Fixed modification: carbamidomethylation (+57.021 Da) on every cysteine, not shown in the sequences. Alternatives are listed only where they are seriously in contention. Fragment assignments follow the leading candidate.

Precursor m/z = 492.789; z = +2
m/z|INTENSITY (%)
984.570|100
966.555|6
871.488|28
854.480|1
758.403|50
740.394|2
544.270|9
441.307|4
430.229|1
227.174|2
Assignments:
- 430.229: y4
- 544.270: y5 +N
- 758.403: y6 +K(hib)
- 871.488: y7 +L
- 227.174: b2 +IL
- 441.307: b3 +K(hib)
- 740.394: y6-H2O
- 984.570: precursor
Peptide candidates:
  ILK(hib)NEGPK (confidence 90%)
PTMs: hydroxyisobutyrylation on K3; Chemical formula: C44H77N11O14; Calculated mass: 983.5651 Da; Backbone bonds with an ion: 4 of 7; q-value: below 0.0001; Protein match: Tricarboxylate transport protein, mitochondrial (Slc25a1, Q8JZU2); Residues: 266-273; Taxon: Mus musculus; Observed mass: 983.563 Da; Stretches of unproven order: E5-K8

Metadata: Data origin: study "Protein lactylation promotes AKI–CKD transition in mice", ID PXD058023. The sample derives from Mus musculus. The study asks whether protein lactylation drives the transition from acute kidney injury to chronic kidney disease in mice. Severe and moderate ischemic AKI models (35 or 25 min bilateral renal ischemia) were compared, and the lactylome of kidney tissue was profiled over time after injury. Digestion of the proteins employed trypsin. Acquisition was done on timsTOF Pro. Charge deconvolution was applied to those fragments whose charge was readable.